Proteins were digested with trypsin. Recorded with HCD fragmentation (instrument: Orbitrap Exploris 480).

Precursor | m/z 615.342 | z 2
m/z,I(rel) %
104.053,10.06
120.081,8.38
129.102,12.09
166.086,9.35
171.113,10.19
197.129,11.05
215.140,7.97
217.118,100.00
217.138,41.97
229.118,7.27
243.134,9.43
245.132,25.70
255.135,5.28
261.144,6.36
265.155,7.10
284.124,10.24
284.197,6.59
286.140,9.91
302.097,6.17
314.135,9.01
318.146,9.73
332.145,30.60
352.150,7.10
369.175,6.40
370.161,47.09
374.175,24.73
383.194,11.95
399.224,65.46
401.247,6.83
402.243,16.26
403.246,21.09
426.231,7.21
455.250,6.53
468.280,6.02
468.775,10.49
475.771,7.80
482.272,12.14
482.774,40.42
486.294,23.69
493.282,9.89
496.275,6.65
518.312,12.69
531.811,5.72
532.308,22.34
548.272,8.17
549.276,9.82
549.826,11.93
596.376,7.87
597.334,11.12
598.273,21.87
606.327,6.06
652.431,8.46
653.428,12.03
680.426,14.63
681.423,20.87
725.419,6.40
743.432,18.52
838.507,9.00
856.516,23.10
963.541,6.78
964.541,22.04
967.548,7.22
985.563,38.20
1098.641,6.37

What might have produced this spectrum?
MLEIEKPKIE
Conf.: 90%

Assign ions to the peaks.
imm M at 104.053, a2 at 217.138, y2-H2O at 243.134, b2 at 245.132, y2 at 261.144, b3 at 374.175, y4-H2O at 468.280, y4 at 486.294, y8^2 at 493.282, y9^2 at 549.826, y5-H2O at 596.376, y6-H2O at 725.419, y6 at 743.432, y7-H2O at 838.507, y7 at 856.516, y8-H2O at 967.548, y8 at 985.563, y9 at 1098.641

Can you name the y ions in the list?
y2, y4, y6, y7, y8 and y9.

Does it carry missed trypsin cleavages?
Missed after K8; count 1.